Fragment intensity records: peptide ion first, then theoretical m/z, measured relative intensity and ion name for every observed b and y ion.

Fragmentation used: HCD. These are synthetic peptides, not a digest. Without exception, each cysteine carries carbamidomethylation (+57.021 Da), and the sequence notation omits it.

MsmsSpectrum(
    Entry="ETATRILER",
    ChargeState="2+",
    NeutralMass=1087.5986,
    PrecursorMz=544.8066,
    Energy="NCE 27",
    msms={175.1190: (829, "y1"), 231.0975: (60, "b2"), 304.1616: (90, "y2"), 343.7190: (20, "y5^2"), 394.2429: (20, "y6^2"), 417.2456: (140, "y3"), 480.2853: (999, "y8^2"), 530.3297: (210, "y4"), 559.2834: (90, "b5"), 672.3675: (30, "b6"), 785.4516: (100, "b7"), 914.4942: (559, "b8")}
)

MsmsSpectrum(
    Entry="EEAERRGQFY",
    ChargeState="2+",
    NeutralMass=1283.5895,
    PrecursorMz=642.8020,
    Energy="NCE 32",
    msms={182.0812: (280, "y1"), 259.0925: (150, "b2"), 329.1496: (290, "y2"), 386.1908: (100, "b6^2"), 413.7196: (999, "y6^2"), 414.7016: (60, "b7^2"), 459.1722: (30, "b4"), 478.2408: (50, "y7^2"), 478.7309: (200, "b8^2"), 513.7594: (749, "y8^2"), 552.2651: (310, "b9^2"), 578.2807: (599, "y9^2"), 615.2733: (40, "b5"), 670.3307: (90, "y5"), 826.4318: (40, "y6"), 828.3959: (60, "b7")}
)

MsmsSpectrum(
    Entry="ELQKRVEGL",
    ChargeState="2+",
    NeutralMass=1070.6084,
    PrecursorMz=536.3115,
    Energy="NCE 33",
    msms={132.1019: (160, "y1"), 189.1234: (210, "y2"), 243.1339: (160, "b2"), 318.1660: (30, "y3"), 328.1979: (20, "b5^2"), 351.2189: (30, "y6^2"), 371.1925: (40, "b3"), 377.7321: (50, "b6^2"), 415.2481: (240, "y7^2"), 417.2344: (20, "y4"), 442.2534: (170, "b7^2"), 470.7642: (480, "b8^2"), 471.7902: (410, "y8^2"), 573.3355: (460, "y5"), 655.3886: (80, "b5"), 701.4304: (829, "y6"), 754.4570: (80, "b6"), 829.4890: (999, "y7"), 883.4996: (80, "b7"), 940.5211: (80, "b8"), 942.5731: (30, "y8")}
)